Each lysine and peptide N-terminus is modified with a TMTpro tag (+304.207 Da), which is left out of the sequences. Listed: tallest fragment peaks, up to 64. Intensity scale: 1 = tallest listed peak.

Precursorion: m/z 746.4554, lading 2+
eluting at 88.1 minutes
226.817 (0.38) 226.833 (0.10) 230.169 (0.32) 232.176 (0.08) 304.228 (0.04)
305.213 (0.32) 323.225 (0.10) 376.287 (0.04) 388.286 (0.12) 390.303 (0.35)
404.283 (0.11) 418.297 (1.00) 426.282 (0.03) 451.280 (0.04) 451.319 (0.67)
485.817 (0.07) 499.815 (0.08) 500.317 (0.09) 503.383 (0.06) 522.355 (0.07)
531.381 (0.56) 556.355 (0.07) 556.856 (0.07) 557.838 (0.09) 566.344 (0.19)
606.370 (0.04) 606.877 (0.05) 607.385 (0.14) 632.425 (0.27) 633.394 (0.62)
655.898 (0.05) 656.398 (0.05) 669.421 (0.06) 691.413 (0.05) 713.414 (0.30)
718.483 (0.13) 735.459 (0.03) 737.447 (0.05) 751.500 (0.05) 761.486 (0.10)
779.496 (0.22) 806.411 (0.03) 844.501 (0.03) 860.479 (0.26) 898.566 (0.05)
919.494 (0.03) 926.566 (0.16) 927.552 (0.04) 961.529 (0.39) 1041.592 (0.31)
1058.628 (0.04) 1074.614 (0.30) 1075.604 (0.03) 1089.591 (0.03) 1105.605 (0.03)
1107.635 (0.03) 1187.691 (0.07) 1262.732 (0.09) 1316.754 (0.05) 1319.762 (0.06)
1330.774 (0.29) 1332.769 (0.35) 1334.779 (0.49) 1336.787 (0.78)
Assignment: LITFFDK
ID confidence: 99%
Modified residues: only the fixed ones | Elemental formula: C60[13C]14H116N10[15N]4O17 | Calculated mass: 1490.8994 Da | Mass error: -2.1 ppm | Share of listed intensity explained: 50% | Bonds covered: 6 of 6 | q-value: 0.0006 | Measured neutral mass: 1490.896 Da
Ion assignments:
226.817 (0.38) [?] 226.833 (0.10) [?] 230.169 (0.32) [?] 232.176 (0.08) [?] 304.228 (0.04) [?]
305.213 (0.32) [whole tag] 323.225 (0.10) [?] 376.287 (0.04) [?] 388.286 (0.12) [?] 390.303 (0.35) [a1]
404.283 (0.11) [?] 418.297 (1.00) [b1] 426.282 (0.03) [?] 451.280 (0.04) [?] 451.319 (0.67) [y1]
485.817 (0.07) [?] 499.815 (0.08) [?] 500.317 (0.09) [?] 503.383 (0.06) [a2] 522.355 (0.07) [?]
531.381 (0.56) [b2] 556.355 (0.07) [?] 556.856 (0.07) [?] 557.838 (0.09) [?] 566.344 (0.19) [y2]
606.370 (0.04) [?] 606.877 (0.05) [?] 607.385 (0.14) [?] 632.425 (0.27) [b3] 633.394 (0.62) [?]
655.898 (0.05) [?] 656.398 (0.05) [?] 669.421 (0.06) [?] 691.413 (0.05) [?] 713.414 (0.30) [y3]
718.483 (0.13) [?] 735.459 (0.03) [?] 737.447 (0.05) [precursor-H2O^2+] 751.500 (0.05) [a4] 761.486 (0.10) [b4-H2O]
779.496 (0.22) [b4] 806.411 (0.03) [?] 844.501 (0.03) [?] 860.479 (0.26) [y4] 898.566 (0.05) [a5]
919.494 (0.03) [?] 926.566 (0.16) [b5] 927.552 (0.04) [?] 961.529 (0.39) [y5] 1041.592 (0.31) [b6]
1058.628 (0.04) [?] 1074.614 (0.30) [y6] 1075.604 (0.03) [?] 1089.591 (0.03) [?] 1105.605 (0.03) [?]
1107.635 (0.03) [?] 1187.691 (0.07) [?] 1262.732 (0.09) [?] 1316.754 (0.05) [?] 1319.762 (0.06) [?]
1330.774 (0.29) [?] 1332.769 (0.35) [?] 1334.779 (0.49) [?] 1336.787 (0.78) [?]

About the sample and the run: Proteins were proteolysed with trypsin. Spectra from Orbitrap Fusion Lumos.